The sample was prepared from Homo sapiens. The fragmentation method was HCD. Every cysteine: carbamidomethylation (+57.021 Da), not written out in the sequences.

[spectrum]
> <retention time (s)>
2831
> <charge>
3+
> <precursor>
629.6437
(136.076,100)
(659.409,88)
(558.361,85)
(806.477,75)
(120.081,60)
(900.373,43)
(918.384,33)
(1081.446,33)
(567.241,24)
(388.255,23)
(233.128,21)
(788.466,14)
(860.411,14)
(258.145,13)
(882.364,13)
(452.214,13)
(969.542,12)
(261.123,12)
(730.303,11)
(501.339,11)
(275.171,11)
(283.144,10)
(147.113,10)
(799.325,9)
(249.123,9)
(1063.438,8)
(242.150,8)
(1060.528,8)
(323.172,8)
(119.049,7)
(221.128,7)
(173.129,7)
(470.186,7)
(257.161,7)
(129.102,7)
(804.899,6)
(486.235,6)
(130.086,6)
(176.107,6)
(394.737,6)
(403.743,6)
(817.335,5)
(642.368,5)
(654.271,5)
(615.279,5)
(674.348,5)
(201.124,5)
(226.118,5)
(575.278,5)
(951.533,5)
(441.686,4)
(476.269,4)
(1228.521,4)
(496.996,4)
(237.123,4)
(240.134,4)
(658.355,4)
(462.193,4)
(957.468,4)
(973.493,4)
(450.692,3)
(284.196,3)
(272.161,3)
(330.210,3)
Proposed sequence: YPPQEDSTYFTGILQK
Confidence: 98%
Modifications: none | Elemental formula: C87H127N19O28 | Calculated mass: 1885.9098 Da | Mass error: -0.3 ppm | Bonds covered: 13 of 15 | From protein: Reticulon-1 (RTN1, Q16799) | Position in protein: 114-129 | Taxon: Homo sapiens | Observed mass: 1885.909 Da | Stretches of unproven order: Y1-P2, P3-Q4
Fragment assignments: y1 = 147.113, y2 = 275.171, y3 = 388.255, y4 = 501.339, y5 = 558.361, y6 = 659.409, y6++ = 330.210, y7 = 806.477, y7++ = 403.743, y8 = 969.542, b2 = 261.123, b4 = 486.235, b5 = 615.279, b6 = 730.303, b7 = 817.335, b8 = 918.384, b9 = 1081.446, b10 = 1228.521, y1-H2O = 129.102, y1-NH3 = 130.086, y2-H2O = 257.161, y2-NH3 = 258.145, y7-H2O = 788.466, y7-H2O++ = 394.737, y8-H2O = 951.533, y8-H2O++ = 476.269, y14-H2O++ = 804.899, b7-H2O = 799.325, b8-H2O = 900.373, b9-H2O = 1063.438, a2 = 233.128, int. FT-CO = 221.128, int. PQ = 226.118, int. LQ = 242.150, int. FT = 249.123, int. TGI = 272.161, int. GIL = 284.196, int. PPQ = 323.172, int. PPQE = 452.214, int. PQED = 470.186, int. PPQED = 567.241, int. PPQEDS = 654.271, F immonium = 120.081, Y immonium = 136.076